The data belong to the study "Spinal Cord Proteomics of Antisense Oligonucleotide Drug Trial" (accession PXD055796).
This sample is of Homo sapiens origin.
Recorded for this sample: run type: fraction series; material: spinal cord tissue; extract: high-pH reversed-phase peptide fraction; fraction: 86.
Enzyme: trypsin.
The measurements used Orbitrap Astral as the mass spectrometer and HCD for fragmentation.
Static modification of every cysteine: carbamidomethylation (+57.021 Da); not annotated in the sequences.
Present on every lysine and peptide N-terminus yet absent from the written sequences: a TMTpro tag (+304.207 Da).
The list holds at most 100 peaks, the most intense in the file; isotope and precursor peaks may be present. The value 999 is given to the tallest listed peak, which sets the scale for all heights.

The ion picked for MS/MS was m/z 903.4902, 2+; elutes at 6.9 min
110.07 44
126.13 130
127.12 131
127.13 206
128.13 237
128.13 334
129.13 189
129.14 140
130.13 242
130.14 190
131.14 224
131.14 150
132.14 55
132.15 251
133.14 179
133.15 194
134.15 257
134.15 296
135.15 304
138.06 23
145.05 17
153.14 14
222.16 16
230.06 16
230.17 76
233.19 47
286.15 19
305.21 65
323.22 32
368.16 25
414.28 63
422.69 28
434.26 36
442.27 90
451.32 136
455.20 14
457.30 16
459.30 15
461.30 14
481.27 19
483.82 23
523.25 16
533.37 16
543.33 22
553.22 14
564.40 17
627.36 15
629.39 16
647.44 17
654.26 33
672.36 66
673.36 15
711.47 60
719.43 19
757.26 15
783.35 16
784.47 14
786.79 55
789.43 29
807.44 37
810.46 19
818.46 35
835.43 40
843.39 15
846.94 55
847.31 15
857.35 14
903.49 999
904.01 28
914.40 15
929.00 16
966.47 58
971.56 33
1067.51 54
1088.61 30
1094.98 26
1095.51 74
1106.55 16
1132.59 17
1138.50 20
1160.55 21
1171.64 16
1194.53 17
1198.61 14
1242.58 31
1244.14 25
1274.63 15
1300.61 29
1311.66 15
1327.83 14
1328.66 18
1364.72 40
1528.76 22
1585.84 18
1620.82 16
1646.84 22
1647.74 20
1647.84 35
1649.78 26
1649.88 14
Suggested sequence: HTEYMEFLK
Confidence: firm, 99%
Formula: C71[13C]14H130N14[15N]4O22S; Mass error: -1.1 ppm; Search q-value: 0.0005; From protein: cGMP-dependent protein kinase 1 (PRKG1, Q13976); Residues: 209-217; Precursor neutral mass: 1804.966 Da; Order taken from the database: none
Ion assignments:
m/z 110.07: Imm-H
m/z 126.13: tag reporter
m/z 127.12: tag reporter
m/z 127.13: tag reporter
m/z 128.13: tag reporter
m/z 128.13: tag reporter
m/z 129.13: tag reporter
m/z 129.14: tag reporter
m/z 130.13: tag reporter
m/z 130.14: tag reporter
m/z 131.14: tag reporter
m/z 131.14: tag reporter
m/z 132.14: tag reporter
m/z 132.15: tag reporter
m/z 133.14: tag reporter
m/z 133.15: tag reporter
m/z 134.15: tag reporter
m/z 134.15: tag reporter
m/z 135.15: tag reporter
m/z 305.21: intact tag
m/z 414.28: a1
m/z 442.27: b1
m/z 451.32: y1
m/z 543.33: b2
m/z 564.40: y2
m/z 672.36: b3
m/z 673.36: b3 M+1
m/z 711.47: y3
m/z 807.44: a4
m/z 835.43: b4
m/z 903.49: parent(2+)
m/z 966.47: b5
m/z 971.56: y5
m/z 1067.51: a6
m/z 1095.51: b6
m/z 1242.58: b7
m/z 1364.72: y8